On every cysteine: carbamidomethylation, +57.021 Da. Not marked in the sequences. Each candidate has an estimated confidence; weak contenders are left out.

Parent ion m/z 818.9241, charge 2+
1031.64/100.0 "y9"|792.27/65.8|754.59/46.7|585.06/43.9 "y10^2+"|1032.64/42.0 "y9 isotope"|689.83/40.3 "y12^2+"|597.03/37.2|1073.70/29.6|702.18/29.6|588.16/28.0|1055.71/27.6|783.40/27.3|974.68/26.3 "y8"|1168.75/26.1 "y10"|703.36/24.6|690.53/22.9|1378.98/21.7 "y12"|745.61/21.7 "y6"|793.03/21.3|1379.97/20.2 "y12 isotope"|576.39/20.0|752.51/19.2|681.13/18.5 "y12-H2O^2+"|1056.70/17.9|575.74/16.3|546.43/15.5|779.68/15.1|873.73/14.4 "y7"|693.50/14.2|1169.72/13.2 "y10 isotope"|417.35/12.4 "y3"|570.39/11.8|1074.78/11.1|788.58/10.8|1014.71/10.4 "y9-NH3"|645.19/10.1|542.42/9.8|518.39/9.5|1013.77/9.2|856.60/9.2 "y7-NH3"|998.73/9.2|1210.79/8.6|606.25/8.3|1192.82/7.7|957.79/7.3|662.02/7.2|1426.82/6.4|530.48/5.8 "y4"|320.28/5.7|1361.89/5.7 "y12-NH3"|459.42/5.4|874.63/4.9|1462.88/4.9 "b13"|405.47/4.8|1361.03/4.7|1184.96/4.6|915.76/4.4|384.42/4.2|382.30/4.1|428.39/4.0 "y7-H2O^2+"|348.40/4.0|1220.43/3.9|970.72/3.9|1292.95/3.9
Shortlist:
1. (+42.01)-ESPLHGTQNTINKR, very low, 30%

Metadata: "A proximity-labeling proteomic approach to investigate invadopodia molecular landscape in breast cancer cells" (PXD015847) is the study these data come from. The sample is from Homo sapiens. Recorded for this sample: strain: MDA-MB-231; material: cells; extract: avidin pulldown of biotinylated proteins. Protease for the digest: trypsin. Acquisition was done on LTQ Orbitrap Velos. Fragment tolerance: 0.5 m/z.